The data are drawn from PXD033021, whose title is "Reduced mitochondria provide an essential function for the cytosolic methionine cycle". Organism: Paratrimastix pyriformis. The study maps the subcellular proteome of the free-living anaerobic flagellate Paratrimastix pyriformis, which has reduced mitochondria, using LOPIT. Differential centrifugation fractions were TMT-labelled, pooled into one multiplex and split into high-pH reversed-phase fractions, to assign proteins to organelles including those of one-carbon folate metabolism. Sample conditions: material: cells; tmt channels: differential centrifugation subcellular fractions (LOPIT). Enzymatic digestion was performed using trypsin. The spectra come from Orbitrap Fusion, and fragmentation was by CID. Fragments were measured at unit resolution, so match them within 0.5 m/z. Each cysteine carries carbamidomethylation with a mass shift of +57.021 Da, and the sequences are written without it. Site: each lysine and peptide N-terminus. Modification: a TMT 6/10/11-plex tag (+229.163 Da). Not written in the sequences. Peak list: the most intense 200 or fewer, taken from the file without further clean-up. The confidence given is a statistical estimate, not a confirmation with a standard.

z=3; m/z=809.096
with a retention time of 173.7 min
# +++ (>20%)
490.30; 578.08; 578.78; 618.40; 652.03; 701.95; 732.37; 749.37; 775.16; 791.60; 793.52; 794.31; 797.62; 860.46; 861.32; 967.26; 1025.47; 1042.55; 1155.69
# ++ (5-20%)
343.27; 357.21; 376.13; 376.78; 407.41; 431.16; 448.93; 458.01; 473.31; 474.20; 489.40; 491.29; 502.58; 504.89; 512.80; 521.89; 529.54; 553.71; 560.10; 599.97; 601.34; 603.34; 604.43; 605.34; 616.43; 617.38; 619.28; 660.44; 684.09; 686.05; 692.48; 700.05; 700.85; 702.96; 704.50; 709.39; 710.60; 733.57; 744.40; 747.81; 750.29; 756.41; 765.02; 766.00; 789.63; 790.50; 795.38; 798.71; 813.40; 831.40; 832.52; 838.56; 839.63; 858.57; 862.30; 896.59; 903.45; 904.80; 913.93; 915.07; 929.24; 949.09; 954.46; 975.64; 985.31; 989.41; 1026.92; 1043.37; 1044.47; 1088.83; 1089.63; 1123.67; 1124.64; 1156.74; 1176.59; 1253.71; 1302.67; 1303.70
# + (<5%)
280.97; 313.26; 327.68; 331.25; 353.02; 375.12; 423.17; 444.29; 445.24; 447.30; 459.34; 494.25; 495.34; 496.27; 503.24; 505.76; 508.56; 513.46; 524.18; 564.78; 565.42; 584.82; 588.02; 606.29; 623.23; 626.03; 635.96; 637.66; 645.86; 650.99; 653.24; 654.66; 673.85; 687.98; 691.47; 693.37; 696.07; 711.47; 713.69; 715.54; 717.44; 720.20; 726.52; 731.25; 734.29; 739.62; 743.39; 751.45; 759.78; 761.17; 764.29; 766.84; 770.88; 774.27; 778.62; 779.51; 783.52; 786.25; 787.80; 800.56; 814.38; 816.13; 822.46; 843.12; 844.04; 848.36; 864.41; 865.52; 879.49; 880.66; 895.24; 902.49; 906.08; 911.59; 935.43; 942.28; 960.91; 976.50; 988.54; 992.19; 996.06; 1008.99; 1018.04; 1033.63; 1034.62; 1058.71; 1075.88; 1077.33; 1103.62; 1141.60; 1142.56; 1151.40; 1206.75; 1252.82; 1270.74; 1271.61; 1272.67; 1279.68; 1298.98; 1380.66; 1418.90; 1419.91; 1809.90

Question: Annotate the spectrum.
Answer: 376.13 y1 +K, 490.30 y2 +N, 618.40 y3 +Q, 749.37 y4 +M, 1123.67 y7 +DCV, 692.48 y9 2+ +IF, 756.41 y10 2+ +Q, 343.27 b1 +I, 474.20 b2 +M, 603.34 b3 +E, 813.40 b5 +PI, 1042.55 b7 +TQ, 521.89 b7 2+, 1155.69 b8 +I, 578.78 b8 2+, 1302.67 b9 +F, 652.03 b9 2+, 709.39 b10 2+ +D, 789.63 b11 2+ +C, 904.80 b13 2+ +VM, 601.34 y3-NH3, 732.37 y4-NH3, 903.45 y13-NH3 2+ or y13-H2O 2+, 1025.47 b15 2+ or b7-NH3, 491.29 y2 isotope, 604.43 b3 isotope, 619.28 y3 isotope, 750.29 y4 isotope, 814.38 b5 isotope, 1043.37 b7 isotope, 1124.64 y7 isotope, 1156.74 b8 isotope

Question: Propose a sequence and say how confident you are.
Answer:
1. IMEPITQIFDCVMQNK (0.99)